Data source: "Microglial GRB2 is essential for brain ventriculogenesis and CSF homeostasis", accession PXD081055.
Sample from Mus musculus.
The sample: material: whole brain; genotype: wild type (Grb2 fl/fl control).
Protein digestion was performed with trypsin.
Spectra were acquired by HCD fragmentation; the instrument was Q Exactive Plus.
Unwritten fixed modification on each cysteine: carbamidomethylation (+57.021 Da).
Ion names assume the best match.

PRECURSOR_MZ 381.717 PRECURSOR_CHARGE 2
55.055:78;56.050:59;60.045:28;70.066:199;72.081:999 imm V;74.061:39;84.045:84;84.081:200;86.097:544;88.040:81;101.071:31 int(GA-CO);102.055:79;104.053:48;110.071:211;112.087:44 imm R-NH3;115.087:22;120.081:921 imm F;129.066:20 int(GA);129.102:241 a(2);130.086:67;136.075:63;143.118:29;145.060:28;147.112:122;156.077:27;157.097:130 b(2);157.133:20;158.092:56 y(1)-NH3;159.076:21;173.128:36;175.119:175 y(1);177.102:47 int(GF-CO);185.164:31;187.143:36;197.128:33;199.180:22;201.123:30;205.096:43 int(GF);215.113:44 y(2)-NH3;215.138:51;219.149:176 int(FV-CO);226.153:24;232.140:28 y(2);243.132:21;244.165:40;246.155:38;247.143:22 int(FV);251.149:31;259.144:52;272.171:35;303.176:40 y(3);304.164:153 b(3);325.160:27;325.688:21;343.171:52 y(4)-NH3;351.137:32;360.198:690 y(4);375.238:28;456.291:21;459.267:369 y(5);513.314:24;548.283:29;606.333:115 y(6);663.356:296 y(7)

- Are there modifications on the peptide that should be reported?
  No, nothing to report.

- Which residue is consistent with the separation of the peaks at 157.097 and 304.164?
  The residue mass of phenylalanine (F) is 147.068, which matches the gap of 147.067.

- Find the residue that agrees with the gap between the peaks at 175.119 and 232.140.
  A gap of 57.021 fits glycine (G), residue mass 57.021.

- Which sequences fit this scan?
    VGFVGAGR, probability 99%